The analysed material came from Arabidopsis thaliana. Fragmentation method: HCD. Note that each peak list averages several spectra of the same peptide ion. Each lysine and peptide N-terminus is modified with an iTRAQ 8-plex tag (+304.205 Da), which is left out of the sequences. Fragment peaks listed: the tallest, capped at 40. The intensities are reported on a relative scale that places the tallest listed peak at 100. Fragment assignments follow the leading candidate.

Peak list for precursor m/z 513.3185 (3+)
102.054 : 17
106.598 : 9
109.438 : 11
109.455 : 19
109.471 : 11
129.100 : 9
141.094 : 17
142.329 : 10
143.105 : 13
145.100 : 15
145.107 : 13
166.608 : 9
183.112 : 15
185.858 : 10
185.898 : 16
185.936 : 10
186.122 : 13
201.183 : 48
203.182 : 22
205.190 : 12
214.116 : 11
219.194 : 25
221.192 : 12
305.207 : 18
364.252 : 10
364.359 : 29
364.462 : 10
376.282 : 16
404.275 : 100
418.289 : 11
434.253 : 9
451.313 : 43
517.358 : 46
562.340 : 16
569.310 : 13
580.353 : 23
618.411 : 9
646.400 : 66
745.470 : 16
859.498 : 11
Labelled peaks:
451.31,y1 +K
580.35,y2 +E
404.28,b1 +V
517.36,b2 +L
646.40,b3 +E
745.47,b4 +V
562.34,y2-H2O
376.28,a1
618.41,a3
186.12,int. VN-CO
214.12,int. VN
102.05,imm E
305.21,tag ion
Possible sequences:
- VLEVNVEK	99%
Elemental formula: C55[13C]14H120N16[15N]2O20 | Theoretical neutral mass: 1536.9337 Da | Intensity explained: 50% | Residues the ladder does not order: N5-V6